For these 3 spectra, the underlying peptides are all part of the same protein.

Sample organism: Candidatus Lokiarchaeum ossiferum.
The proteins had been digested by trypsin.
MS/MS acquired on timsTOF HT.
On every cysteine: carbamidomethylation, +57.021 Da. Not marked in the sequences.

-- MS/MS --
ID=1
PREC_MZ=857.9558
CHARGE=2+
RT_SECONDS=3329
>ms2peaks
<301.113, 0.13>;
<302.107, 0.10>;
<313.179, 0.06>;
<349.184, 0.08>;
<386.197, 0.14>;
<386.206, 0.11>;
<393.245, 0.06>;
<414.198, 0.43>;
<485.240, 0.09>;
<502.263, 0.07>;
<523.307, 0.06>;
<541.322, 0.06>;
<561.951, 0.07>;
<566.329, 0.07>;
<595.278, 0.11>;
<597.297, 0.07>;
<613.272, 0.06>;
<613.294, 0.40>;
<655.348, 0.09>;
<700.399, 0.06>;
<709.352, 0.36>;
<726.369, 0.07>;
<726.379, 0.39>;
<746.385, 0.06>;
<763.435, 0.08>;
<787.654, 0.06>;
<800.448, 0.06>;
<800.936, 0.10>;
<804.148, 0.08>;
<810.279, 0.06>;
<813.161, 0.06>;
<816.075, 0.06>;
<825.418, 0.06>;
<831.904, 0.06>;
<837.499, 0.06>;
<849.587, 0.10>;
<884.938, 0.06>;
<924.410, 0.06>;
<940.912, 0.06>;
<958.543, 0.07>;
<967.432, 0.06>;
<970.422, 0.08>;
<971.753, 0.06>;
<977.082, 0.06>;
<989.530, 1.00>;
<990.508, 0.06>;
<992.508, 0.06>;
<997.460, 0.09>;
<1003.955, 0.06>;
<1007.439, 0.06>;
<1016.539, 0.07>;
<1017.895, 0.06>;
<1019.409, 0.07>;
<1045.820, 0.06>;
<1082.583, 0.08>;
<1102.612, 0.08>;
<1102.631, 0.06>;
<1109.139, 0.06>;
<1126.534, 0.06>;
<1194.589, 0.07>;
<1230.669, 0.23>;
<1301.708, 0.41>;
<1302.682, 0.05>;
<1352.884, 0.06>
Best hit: DANIAQIPEQLEFVK (99%)
Explained peaks: 989.530 y8 | 414.198 b4 | 1301.708 y11 | 613.294 b6 | 726.379 b7 | 709.352 b7-NH3 | 1230.669 y10 | 301.113 b3 | 386.206 a4 | 595.278 b6-H2O | 485.240 b5 | 1102.612 y9 | 763.435 y6 | 800.448 y14++ | 393.245 y3

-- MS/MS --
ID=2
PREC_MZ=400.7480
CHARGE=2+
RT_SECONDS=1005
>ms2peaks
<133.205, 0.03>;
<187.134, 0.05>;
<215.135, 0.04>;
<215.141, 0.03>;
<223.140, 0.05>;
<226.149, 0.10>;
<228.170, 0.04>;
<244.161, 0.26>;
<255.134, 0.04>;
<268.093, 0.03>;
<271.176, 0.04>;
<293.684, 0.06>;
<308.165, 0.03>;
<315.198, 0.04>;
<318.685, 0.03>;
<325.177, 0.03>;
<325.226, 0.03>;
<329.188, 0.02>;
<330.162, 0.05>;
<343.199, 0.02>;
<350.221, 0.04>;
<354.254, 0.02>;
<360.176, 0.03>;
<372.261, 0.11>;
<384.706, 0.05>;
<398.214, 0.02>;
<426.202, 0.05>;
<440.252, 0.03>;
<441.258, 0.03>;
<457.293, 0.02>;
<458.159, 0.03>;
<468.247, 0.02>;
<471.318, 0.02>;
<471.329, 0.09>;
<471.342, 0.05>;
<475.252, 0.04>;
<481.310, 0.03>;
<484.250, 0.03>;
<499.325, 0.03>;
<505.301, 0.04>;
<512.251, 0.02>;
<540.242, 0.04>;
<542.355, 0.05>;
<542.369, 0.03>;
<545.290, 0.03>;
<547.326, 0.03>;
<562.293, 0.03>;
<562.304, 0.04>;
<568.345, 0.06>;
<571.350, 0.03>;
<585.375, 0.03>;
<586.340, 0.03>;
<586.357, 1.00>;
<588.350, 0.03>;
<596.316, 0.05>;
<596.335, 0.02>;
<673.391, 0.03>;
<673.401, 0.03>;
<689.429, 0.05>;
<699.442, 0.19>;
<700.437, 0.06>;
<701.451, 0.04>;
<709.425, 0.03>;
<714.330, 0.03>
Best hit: TLDVKPK (98%)
Explained peaks: 586.357 y5 | 244.161 y2 | 699.442 y6 | 372.261 y3 | 471.329 y4 | 293.684 y5++ | 568.345 y5-H2O | 330.162 b3 | 350.221 y6++ | 228.170 internal VK | 215.141 b2 | 318.685 b6-H2O++ | 325.226 internal VKP | 440.252 internal DVKP | 343.199 internal DVK

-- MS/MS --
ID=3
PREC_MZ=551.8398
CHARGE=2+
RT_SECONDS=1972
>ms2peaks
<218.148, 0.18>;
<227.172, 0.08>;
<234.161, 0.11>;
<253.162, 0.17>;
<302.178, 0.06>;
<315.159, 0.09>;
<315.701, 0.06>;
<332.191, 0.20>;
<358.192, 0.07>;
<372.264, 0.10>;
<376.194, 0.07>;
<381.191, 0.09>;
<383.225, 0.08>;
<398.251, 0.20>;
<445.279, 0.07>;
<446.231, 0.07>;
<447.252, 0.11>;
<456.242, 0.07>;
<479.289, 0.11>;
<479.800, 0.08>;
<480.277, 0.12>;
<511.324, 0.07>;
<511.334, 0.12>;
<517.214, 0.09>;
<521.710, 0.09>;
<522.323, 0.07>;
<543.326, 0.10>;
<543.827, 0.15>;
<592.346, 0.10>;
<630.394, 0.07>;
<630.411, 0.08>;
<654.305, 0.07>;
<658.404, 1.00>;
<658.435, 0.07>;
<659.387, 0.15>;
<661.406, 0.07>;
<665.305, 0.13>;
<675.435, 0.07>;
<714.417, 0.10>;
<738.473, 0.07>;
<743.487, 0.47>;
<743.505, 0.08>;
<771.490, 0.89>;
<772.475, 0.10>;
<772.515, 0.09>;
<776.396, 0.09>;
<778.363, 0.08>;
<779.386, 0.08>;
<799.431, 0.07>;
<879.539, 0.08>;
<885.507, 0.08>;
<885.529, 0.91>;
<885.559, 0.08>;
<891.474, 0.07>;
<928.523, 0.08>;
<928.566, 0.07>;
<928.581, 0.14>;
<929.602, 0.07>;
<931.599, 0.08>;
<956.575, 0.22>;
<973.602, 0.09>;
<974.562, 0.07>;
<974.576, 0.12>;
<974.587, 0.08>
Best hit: LRQLFINAK (99%)
Explained peaks: 658.404 b5 | 885.529 b7 | 771.490 b6 | 956.575 b8 | 398.251 b3 | 332.191 y3 | 218.148 y2 | 253.162 b2-NH3 | 511.334 b4 | 543.326 p-NH3++ | 592.346 y5 | 630.411 a5 | 445.279 y4

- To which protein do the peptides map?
  F420-non-reducing hydrogenase vhc subunit A (NEF87_001639, A0ABY6HPB6).

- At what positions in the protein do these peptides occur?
  LRQLFINAK (95-103), DANIAQIPEQLEFVK (186-200), TLDVKPK (368-374).

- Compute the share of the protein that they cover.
  Sequence coverage: 31/445 residues, 7%.